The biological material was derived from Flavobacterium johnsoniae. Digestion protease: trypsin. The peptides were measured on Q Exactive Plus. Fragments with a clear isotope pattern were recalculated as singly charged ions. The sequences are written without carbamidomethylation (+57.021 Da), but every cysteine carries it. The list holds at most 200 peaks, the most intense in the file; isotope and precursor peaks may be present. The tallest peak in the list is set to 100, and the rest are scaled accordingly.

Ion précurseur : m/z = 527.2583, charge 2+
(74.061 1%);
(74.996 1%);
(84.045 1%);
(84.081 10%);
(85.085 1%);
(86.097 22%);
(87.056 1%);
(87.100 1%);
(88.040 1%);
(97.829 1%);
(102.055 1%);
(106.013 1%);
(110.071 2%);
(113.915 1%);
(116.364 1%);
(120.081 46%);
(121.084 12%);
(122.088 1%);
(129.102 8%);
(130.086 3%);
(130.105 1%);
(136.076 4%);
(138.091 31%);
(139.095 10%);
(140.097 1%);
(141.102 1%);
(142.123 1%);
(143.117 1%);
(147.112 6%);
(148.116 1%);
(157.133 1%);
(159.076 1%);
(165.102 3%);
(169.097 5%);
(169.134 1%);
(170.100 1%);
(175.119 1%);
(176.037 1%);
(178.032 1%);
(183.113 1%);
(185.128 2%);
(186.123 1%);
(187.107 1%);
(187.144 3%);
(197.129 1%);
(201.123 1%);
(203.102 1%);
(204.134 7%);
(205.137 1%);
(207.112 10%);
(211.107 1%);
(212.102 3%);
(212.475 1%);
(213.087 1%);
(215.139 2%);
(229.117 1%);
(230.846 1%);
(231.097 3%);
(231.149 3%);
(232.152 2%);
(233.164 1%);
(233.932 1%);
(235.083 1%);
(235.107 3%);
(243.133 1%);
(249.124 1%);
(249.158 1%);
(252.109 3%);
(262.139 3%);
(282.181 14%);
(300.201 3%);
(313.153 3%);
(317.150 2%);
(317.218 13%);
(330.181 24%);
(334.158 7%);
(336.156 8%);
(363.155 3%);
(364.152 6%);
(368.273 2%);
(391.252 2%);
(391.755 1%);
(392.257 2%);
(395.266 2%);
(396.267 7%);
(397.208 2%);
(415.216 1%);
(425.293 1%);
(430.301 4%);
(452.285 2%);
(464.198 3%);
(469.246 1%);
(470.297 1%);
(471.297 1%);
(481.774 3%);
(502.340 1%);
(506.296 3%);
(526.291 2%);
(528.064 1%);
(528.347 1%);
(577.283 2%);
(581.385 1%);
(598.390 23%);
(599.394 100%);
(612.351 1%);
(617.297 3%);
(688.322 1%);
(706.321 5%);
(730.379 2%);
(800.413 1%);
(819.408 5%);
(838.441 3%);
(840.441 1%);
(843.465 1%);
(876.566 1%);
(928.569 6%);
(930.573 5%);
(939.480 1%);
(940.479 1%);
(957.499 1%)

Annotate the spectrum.
147.112 → y(1)
262.139 → y(2)
464.198 → y(4)
577.283 → y(5)
706.321 → y(6)
819.408 → y(7)
235.107 → b(2)
129.102 → y(1)-H2O
130.086 → y(1)-NH3
330.181 → b(3)-H2O
207.112 → a(2)
84.045 → imm E-H2O
84.081 → imm K-NH3
86.097 → imm L/I
88.040 → imm D
102.055 → imm E
120.081 → imm F
85.085 → imm K-NH3 iso1
87.100 → imm L/I iso1
121.084 → imm F iso1
122.088 → imm F iso2
130.105 → y(1)-H2O iso1
148.116 → y(1) iso1

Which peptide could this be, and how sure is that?
SFIEISDDK - 0.99

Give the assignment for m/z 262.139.
The ion y(2) accounts for m/z 262.139: the last 2 residues (DK), charge 1+.

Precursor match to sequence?
m/z calculated: 527.2586. Resulting error: -0.5 ppm.

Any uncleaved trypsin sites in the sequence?
None.

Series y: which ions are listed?
y1, y2, y4, y5, y6 and y7.